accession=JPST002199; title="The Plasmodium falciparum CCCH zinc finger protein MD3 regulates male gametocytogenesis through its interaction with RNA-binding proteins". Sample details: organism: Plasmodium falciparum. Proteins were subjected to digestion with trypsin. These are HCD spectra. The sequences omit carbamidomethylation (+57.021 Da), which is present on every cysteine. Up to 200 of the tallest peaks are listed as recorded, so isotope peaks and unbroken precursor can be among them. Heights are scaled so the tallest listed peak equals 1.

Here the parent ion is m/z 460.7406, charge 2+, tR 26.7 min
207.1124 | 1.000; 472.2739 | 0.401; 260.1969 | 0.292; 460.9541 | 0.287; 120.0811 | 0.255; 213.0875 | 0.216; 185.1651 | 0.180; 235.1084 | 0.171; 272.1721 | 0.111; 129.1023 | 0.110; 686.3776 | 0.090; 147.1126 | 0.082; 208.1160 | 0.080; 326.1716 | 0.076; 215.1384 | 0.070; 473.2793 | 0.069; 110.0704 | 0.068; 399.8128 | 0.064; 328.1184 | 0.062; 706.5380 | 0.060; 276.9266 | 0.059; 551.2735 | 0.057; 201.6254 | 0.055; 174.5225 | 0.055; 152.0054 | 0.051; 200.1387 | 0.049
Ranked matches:
  SFVDPDIK | 0.95
Modified residues: none
Elemental formula: C42H65N9O14
Calculated mass: 919.4651 Da
Mass error: +1.7 ppm
Explained intensity: 70%
Backbone bonds with an ion: 4 of 7
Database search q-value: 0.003
Measured neutral mass: 919.467 Da
Residues the ladder does not order: S1-F2, V3-D4, P5-D6
Matched peaks: y1 +K (147.11); y2 +I (260.20); y4 +PD (472.27); y6 +VD (686.38); b2 +SF (235.11); y1-H2O (129.10); a2 (207.11); internal DP (213.09); internal PDI (326.17); F immonium (120.08); a2 isotope (208.12); y4 isotope (473.28)